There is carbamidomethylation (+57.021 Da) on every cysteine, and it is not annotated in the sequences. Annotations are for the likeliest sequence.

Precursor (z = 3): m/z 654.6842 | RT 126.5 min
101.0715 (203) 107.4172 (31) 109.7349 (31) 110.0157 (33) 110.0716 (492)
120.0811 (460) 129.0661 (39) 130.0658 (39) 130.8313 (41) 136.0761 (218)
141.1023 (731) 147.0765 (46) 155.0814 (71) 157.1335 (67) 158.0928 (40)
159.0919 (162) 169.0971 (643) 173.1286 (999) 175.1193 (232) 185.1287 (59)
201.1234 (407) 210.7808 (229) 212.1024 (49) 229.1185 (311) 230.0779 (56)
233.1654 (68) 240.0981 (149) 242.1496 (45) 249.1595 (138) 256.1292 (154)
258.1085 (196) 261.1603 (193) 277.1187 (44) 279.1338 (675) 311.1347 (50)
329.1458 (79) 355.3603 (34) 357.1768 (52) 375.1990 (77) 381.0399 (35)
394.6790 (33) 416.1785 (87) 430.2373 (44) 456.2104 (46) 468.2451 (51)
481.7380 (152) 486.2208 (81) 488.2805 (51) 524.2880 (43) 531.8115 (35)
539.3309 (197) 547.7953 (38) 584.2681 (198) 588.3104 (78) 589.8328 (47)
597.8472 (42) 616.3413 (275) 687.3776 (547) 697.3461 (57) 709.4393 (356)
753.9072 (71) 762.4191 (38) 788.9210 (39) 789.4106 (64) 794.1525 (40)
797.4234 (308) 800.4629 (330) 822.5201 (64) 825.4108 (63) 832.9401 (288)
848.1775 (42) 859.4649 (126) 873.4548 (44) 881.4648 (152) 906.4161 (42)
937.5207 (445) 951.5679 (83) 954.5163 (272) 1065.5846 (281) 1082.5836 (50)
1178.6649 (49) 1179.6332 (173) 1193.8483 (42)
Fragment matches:
y1+ +R 175.1193
y3+ +AE 375.1990
y4+ +I 488.2805
y6+ +GA 616.3413
y7+ +A 687.3776
y8+ +L 800.4629
y9+ +H 937.5207
y10+ +Q 1065.5846
y11+ +I 1178.6649
y11++ 589.8328
y14++ +AEQ 753.9072
y15++ +S 797.4234
y16++ +A 832.9401
y17++ +P 881.4648
b2+ +SI 201.1234
y1-NH3+ 158.0928
y10-H2O++ 524.2880
a2+ 173.1286
int(LAG) 242.1496
int(PAS) 256.1292
int(AEQ-H2O) 311.1347
int(AEQ) 329.1458
int(SAEQ) 416.1785
int(PASAE) 456.2104
int(PASAEQ) 584.2681
Imm-Q 101.0715
Imm-H 110.0716
Best match: SIPASAEQIQHLAGAIAER, probability 99%
PTMs: none | Monoisotopic mass: 1961.0330 Da | Explained intensity: 45% | Backbone bonds with an ion: 13 of 18 | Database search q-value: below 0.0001 | Protein match: Laminin subunit beta-2 (LAMB2, P55268) | Residues: 1544-1562 | Precursor neutral mass: 1961.031 Da | Termini: one end was not made by the enzyme

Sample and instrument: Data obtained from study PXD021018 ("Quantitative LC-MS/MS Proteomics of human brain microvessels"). Species of origin: Homo sapiens. Experimental condition: material: brain microvessels; extract: tryptic peptides (FASP). Enzyme used for proteolysis: trypsin. MS2 spectra: HCD, acquired on Q Exactive HF.